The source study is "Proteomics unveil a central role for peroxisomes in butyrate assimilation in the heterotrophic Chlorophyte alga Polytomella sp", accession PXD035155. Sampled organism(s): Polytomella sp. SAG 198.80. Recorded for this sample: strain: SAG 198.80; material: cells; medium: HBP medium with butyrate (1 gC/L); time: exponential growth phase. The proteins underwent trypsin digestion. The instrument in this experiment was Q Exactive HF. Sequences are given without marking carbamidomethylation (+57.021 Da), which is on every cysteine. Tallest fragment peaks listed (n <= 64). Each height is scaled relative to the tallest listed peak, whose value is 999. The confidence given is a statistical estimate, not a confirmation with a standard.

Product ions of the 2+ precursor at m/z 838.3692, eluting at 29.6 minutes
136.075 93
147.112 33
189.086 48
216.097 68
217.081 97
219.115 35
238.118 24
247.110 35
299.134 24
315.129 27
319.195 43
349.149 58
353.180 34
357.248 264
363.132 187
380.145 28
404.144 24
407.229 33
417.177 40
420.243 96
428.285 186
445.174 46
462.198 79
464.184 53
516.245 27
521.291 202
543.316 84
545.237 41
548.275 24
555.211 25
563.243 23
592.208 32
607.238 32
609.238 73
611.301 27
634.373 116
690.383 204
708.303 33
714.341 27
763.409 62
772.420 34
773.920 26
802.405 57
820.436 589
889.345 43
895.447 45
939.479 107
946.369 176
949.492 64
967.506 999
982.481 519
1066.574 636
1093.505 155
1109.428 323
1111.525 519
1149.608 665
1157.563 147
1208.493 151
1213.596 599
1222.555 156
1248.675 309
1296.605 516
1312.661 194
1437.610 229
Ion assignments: 136.075 Imm-Y, 147.112 y1, 189.086 a2, 217.081 b2, 315.129 int. GQE, 349.149 int. YGQ, 357.248 y3, 380.145 b3, 428.285 y4, 543.316 y5, 690.383 y6, 982.481 y8, 1093.505 y9-18, 1111.525 y9, 1222.555 y10-17, 1296.605 y11
Interpretation: SEYGQEYEFDAPLK (prob. 0.90)
Theoretical neutral mass: 1674.7413 Da; Precursor mass error: -10.4 ppm; Bond coverage: 9 of 13; From protein: Protease Do-like PDZ domain-containing protein (PPAR00522_LOCUS5740, A0A7S0YCR3); Observed mass: 1674.724 Da; Order taken from the database: S1-E2, G4-Q5, Y7-E8, P12-L13
Probably co-isolated: TNM(ox)VM(ox)VFGEITTTAK, charge 2, m/z 837.91; its peaks: 216.097 b2, 319.195 y3, 363.132 b3, 420.243 y4, 462.198 b4, 521.291 y5, 609.238 b5, 634.373 y6, 708.303 b6, 820.436 y8, 967.506 y9, 1066.574 y10